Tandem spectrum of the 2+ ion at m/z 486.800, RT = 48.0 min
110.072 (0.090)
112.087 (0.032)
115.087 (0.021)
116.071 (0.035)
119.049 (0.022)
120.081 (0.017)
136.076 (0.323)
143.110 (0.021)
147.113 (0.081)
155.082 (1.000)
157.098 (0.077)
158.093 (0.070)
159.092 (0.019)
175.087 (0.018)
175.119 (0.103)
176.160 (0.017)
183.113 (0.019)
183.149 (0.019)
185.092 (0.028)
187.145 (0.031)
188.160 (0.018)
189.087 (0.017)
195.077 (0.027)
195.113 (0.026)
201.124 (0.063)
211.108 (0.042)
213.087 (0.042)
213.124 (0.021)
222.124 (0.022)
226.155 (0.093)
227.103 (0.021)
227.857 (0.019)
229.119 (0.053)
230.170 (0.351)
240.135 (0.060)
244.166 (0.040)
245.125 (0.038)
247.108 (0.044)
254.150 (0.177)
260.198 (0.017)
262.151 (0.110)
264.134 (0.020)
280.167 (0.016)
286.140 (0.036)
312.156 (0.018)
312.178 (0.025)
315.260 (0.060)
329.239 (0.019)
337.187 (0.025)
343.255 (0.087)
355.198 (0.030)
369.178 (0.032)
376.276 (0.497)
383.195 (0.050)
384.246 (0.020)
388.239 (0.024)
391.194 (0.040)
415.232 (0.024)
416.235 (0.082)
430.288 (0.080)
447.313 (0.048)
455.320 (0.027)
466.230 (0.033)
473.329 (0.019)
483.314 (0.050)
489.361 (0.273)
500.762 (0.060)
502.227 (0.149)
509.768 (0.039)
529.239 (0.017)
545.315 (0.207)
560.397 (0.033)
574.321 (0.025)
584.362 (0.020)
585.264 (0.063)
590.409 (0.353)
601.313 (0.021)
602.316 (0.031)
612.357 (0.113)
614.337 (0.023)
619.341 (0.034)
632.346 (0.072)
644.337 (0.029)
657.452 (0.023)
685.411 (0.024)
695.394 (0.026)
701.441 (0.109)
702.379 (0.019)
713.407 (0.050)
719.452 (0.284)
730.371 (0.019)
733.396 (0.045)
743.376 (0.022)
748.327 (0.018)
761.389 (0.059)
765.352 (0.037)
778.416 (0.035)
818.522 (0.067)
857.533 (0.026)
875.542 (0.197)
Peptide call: PGVETIK(+229.16)
Estimated confidence: 99%
Lower-ranked matches: -
Mods: a TMT 6/10/11-plex tag on K7
Calculated monoisotopic mass: 971.5854 Da
Cleavages seen: 6 of 6
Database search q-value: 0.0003
Species: Drosophila melanogaster
Residues the ladder does not order: none
Peak identities:
* 155.082 = b2
* 376.276 = y1
* 590.409 = y3
* 230.170 = cleaved tag
* 719.452 = y4
* 489.361 = y2
* 875.542 = y6
* 254.150 = b3
* 701.441 = y4-18
* 226.155 = a3
* 157.098 = internal-GV
* 818.522 = y5
* 201.124 = internal-VE-28
* 229.119 = internal-VE
* 383.195 = b4
* 211.108 = internal-VE-18
* 286.140 = internal-GVE
* 466.230 = b5-18
* 355.198 = a4
* 857.533 = y6-18

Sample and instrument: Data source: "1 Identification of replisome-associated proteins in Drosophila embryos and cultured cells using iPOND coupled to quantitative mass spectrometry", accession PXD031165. Sample organism: Drosophila melanogaster. Conditions of this sample: extract: iPOND streptavidin pull-down of EdU-labelled nascent chromatin; multiplexed conditions: EdU pulse and thymidine chase replicates. Proteolytic enzyme: trypsin. Frag. method: HCD.